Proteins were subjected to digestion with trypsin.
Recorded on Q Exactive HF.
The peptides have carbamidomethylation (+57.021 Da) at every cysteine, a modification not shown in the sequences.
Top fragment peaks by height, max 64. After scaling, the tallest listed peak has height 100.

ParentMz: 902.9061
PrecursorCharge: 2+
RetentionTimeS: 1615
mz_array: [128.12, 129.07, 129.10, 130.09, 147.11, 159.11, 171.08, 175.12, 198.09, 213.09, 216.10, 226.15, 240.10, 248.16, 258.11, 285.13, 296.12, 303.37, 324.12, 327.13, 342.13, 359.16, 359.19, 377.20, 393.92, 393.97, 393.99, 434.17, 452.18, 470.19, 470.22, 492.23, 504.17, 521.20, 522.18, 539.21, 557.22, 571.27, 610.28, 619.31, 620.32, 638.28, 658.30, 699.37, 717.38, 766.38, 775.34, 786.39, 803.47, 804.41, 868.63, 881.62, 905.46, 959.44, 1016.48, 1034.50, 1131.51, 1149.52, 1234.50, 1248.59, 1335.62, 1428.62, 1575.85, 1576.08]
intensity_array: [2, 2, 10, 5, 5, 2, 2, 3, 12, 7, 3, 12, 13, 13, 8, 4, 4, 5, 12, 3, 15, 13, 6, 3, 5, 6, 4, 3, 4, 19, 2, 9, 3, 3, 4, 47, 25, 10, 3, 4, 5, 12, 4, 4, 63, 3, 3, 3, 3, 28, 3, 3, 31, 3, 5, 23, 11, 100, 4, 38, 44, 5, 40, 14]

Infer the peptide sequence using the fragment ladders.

Precursor record: m/z 902.9061 | charge 2+ | neutral mass 1803.798 Da.

From the C-terminus, the y series, with water plus one proton (19.018) as its origin:
y1 147.11: +128.09 = K
y2 248.16: +101.05 = T
y3 377.20: +129.04 = E
y4 492.23: +115.03 = D
y5 620.32: +128.09 = K
y6 717.38: +97.06 = P
y7 804.41: +87.03 = S
y8 905.46: +101.05 = T
y9 1034.50: +129.04 = E
y10 1149.52: +115.02 = D
y11 1248.59: +99.07 = V
y12 1335.62: +87.03 = S
From the final y ion to the full peptide (MH+): 469.18 = a stretch that the mass alone does not identify

b series, read from the N-terminus, starting from a proton (1.007):
b2 213.09: +212.08 = a gap, perhaps D + P
b3 342.13: +129.04 = E
b4 470.19: +128.06 = Q
b5 557.22: +87.03 = S
b 1428.62: +871.40 = a stretch that the mass alone does not identify
End of the b ladder to MH+ - H2O: 358.17 = a stretch that the mass alone does not identify

What the steps support is <gap 212.08>EQSVDETSPKDETK; they leave the rest open.

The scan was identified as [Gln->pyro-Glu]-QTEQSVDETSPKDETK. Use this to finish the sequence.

[Gln->pyro-Glu]-QT weighs 212.080, for the gap of 212.08.
Total: 1803.801 Da calculated, 1803.798 Da from the precursor.

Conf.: 0.99
Explained peaks: 129.10 -> y1-H2O | 130.09 -> y1-NH3 | 147.11 -> y1 | 198.09 -> internal QS-H2O | 213.09 -> b2 | 216.10 -> internal QS | 226.15 -> internal PK | 240.10 -> internal EQ-H2O | 248.16 -> y2 | 258.11 -> internal EQ | 324.12 -> b3-H2O | 342.13 -> b3 | 359.16 -> internal TEQ | 359.19 -> y3-H2O | 377.20 -> y3 | 452.18 -> b4-H2O | 470.19 -> b4 | 470.22 -> internal PKDE | 492.23 -> y4 | 539.21 -> b5-H2O | 557.22 -> b5 | 571.27 -> internal PKDET | 620.32 -> y5 | 638.28 -> b6-H2O | 699.37 -> y6-H2O | 717.38 -> y6 | 786.39 -> y7-H2O | 804.41 -> y7 | 905.46 -> y8 | 1016.48 -> y9-H2O | 1034.50 -> y9 | 1131.51 -> y10-H2O | 1149.52 -> y10 | 1248.59 -> y11 | 1335.62 -> y12 | 1428.62 -> b13